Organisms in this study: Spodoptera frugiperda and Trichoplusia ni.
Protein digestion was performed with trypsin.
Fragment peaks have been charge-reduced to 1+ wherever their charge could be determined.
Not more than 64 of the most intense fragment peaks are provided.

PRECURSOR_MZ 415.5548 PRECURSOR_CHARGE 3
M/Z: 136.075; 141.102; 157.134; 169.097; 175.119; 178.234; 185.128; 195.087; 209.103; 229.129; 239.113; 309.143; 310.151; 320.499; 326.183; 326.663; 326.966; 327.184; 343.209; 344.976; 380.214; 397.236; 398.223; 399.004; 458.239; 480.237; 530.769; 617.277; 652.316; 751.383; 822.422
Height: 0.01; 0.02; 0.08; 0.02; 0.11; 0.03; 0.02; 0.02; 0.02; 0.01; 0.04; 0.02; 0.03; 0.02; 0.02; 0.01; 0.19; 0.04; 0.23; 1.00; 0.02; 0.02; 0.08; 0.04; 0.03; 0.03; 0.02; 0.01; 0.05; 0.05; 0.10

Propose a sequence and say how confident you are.
#1 ALTHAVGHDPAR | 99%

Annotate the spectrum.
y3 343.209
y1 175.119
y8 822.422
a2 157.134
y7 751.383
y6 652.316
y9^2 480.237
y4 458.239
THA internal 310.151
b2 185.128
y9^3 320.499
y3-17 326.183
y10^2 530.769
y6^2 326.663
y2-17 229.129